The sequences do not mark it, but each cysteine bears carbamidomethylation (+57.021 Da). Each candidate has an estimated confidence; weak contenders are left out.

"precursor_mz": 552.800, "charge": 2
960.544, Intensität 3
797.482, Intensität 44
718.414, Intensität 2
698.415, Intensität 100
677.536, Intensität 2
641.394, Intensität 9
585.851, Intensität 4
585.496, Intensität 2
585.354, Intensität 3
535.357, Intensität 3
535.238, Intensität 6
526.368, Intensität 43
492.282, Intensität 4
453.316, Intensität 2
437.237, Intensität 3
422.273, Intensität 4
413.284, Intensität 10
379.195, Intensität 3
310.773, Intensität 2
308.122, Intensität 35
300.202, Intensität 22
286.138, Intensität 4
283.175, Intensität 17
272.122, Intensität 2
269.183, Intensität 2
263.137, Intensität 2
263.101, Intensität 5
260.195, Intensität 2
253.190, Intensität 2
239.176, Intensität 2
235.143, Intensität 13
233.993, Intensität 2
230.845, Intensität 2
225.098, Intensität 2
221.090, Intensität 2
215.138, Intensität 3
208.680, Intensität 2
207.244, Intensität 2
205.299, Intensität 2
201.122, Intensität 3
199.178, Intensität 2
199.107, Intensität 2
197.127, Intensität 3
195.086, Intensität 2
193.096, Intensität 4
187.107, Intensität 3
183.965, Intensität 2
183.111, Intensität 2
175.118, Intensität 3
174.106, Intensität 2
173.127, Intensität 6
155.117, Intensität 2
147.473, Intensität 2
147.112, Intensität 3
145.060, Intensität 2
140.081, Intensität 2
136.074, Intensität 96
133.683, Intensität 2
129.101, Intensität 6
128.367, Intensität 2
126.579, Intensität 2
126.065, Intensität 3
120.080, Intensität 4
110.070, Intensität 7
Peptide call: SGYVGDILPR[Dimethyl]
Certainty: likely
Fragment annotation:
960.544, Intensität 3 [y8]
797.482, Intensität 44 [y7]
718.414, Intensität 2 [unassigned]
698.415, Intensität 100 [y6]
677.536, Intensität 2 [unassigned]
641.394, Intensität 9 [y5]
585.851, Intensität 4 [unassigned]
585.496, Intensität 2 [unassigned]
585.354, Intensität 3 [unassigned]
535.357, Intensität 3 [unassigned]
535.238, Intensität 6 [unassigned]
526.368, Intensität 43 [y4]
492.282, Intensität 4 [unassigned]
453.316, Intensität 2 [unassigned]
437.237, Intensität 3 [unassigned]
422.273, Intensität 4 [unassigned]
413.284, Intensität 10 [y3]
379.195, Intensität 3 [unassigned]
310.773, Intensität 2 [unassigned]
308.122, Intensität 35 [b3]
300.202, Intensität 22 [y2]
286.138, Intensität 4 [int(GDI)]
283.175, Intensität 17 [y2-NH3]
272.122, Intensität 2 [int(VGD)]
269.183, Intensität 2 [unassigned]
263.137, Intensität 2 [int(YV)]
263.101, Intensität 5 [unassigned]
260.195, Intensität 2 [unassigned]
253.190, Intensität 2 [unassigned]
239.176, Intensität 2 [unassigned]
235.143, Intensität 13 [int(YV-CO)]
233.993, Intensität 2 [unassigned]
230.845, Intensität 2 [unassigned]
225.098, Intensität 2 [unassigned]
221.090, Intensität 2 [int(GY)]
215.138, Intensität 3 [unassigned]
208.680, Intensität 2 [unassigned]
207.244, Intensität 2 [unassigned]
205.299, Intensität 2 [unassigned]
201.122, Intensität 3 [unassigned]
199.178, Intensität 2 [unassigned]
199.107, Intensität 2 [unassigned]
197.127, Intensität 3 [unassigned]
195.086, Intensität 2 [unassigned]
193.096, Intensität 4 [int(GY-CO)]
187.107, Intensität 3 [unassigned]
183.965, Intensität 2 [unassigned]
183.111, Intensität 2 [unassigned]
175.118, Intensität 3 [unassigned]
174.106, Intensität 2 [unassigned]
173.127, Intensität 6 [unassigned]
155.117, Intensität 2 [unassigned]
147.473, Intensität 2 [unassigned]
147.112, Intensität 3 [unassigned]
145.060, Intensität 2 [b2]
140.081, Intensität 2 [unassigned]
136.074, Intensität 96 [imm(Y)]
133.683, Intensität 2 [unassigned]
129.101, Intensität 6 [unassigned]
128.367, Intensität 2 [unassigned]
126.579, Intensität 2 [unassigned]
126.065, Intensität 3 [unassigned]
120.080, Intensität 4 [unassigned]
110.070, Intensität 7 [unassigned]

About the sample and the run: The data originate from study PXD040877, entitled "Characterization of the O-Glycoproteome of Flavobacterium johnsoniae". The biological material was derived from Flavobacterium johnsoniae UW101. Sample conditions: strain: UW101; material: soluble fraction; extract: SDS-PAGE gel bands, trypsin digest. The peptides result from digestion with trypsin. Acquisition instrument: Orbitrap Fusion Lumos.